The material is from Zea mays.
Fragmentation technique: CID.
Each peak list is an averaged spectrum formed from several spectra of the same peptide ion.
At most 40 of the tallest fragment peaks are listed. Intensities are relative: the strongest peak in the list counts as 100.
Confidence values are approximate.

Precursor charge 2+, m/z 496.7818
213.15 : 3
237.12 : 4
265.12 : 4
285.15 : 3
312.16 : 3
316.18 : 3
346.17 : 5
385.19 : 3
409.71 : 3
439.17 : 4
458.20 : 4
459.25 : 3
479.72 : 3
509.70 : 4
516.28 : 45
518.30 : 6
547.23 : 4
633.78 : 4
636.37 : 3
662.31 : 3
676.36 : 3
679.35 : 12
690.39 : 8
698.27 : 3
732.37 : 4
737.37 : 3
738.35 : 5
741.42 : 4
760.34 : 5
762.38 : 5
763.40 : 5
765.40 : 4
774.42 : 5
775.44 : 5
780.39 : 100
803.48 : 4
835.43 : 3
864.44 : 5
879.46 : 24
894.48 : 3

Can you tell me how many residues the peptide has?
Length: 8 residues.

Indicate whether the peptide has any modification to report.
No reportable modification.

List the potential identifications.
IVTYPFPR - 99%

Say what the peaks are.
{"b2": 213.15, "b4-H2O": 459.25, "y4": 516.28, "y5-NH3": 662.31, "y5": 679.35, "y6-H2O": 762.38, "y6-NH3": 763.40, "y6": 780.39, "y7": 879.46}

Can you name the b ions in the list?
b2.

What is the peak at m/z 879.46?
The identity of the m/z 879.46 peak is y7: the last 7 residues (VTYPFPR), charge 1+.